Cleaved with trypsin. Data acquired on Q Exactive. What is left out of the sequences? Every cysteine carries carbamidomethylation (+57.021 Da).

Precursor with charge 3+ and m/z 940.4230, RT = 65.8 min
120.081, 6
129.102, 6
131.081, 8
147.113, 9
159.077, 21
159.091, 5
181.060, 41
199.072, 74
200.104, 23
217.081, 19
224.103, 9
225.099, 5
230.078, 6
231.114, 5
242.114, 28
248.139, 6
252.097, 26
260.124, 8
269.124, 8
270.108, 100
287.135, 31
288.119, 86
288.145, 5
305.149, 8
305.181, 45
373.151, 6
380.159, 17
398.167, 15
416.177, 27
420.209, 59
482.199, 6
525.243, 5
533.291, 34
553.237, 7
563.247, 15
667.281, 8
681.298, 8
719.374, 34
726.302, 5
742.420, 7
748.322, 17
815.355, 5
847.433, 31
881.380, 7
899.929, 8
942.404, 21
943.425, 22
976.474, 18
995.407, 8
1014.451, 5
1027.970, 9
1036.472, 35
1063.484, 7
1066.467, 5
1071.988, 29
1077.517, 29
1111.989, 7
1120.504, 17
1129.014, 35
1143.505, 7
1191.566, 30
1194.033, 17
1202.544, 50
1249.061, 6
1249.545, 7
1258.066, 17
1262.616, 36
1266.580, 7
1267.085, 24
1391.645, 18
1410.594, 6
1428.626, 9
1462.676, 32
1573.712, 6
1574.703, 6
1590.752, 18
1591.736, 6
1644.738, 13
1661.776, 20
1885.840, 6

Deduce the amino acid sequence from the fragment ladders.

The precursor has m/z 940.4230 and charge 3+, which gives a neutral mass of 2818.247 Da.

We read the y series from the C-terminus, starting from water plus a proton (19.018):
y1 147.113: +128.095 = K
y3 305.181: +158.068 = possibly A + S, or G + T
y4 420.209: +115.028 = D
y5 533.291: +113.082 = L/I
y6 719.374: +186.083 = W
y7 847.433: +128.059 = Q
y8 976.474: +129.041 = E
y9 1077.517: +101.043 = T
y10 1191.566: +114.049 = N
y11 1262.616: +71.050 = A
y12 1391.645: +129.029 = E
y13 1462.676: +71.031 = A
y14 1590.752: +128.076 = Q
y15 1661.776: +71.024 = A
Last y ion to MH+: 1157.48 = a gap that this step does not resolve

Starting from a proton (1.007), the b series reads from the N-terminus:
b2 217.081: +216.074 = possibly D + T, or E + S
b3 288.119: +71.038 = A
b4 416.177: +128.058 = Q
b5 563.247: +147.070 = F
b7 748.322: +185.075 = possibly A + N, or G + Q
b(n) 1428.626: +680.304 = a gap that this step does not resolve

The complement of y 1661.776 lies 410.16 from b 748.322: a gap that this step does not resolve

These singly charged ions give only part of the sequence: <216.074>AQF<185.075><410.16>AQAEANTEQWLD<158.068>K. Read L as L or I.

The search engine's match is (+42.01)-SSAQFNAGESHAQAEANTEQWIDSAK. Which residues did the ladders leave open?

Gap 216.074 -> (+42.01)-SS (216.075)
Gap 185.075 -> NA (185.080)
Gap 410.16 -> GESH (410.155)
Gap 158.068 -> SA (158.069)
Peptide mass: 2818.243 Da (calculated).

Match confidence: high
Peak identities:
ion	m/z
b3-H2O	270.108
b3	288.119
b2-H2O	199.072
y4	420.209
y22^2+	1202.544
y3	305.181
y11	1262.616
y19^2+	1036.472
y21^2+	1129.014
y5	533.291
y6	719.374
y13	1462.676
internal SAQ	287.135
y7	847.433
y10	1191.566
y9	1077.517
y20^2+	1071.988
b4	416.177
internal AQ	200.104
y17^2+	943.425
internal SA	159.077
y15	1661.776
b2	217.081
y12	1391.645
y14	1590.752
y8	976.474
b7	748.322
y22-NH3^2+	1194.033
y21-NH3^2+	1120.504
b4-H2O	398.167
b5	563.247
y15-NH3	1644.738
y1	147.113
b14	1428.626
y19-NH3^2+	1027.970
internal SAQ-H2O	269.124
a3	260.124
internal SA-CO	131.081
y16^2+	899.929
b23-NH3^2+	1249.545
y23^2+	1266.580
y20-NH3^2+	1063.484
y1-H2O	129.102
y14-NH3 isotope	1574.703
y17	1885.840
y14-NH3	1573.712
b14-H2O	1410.594
imm F	120.081
imm W	159.091
internal SH	225.099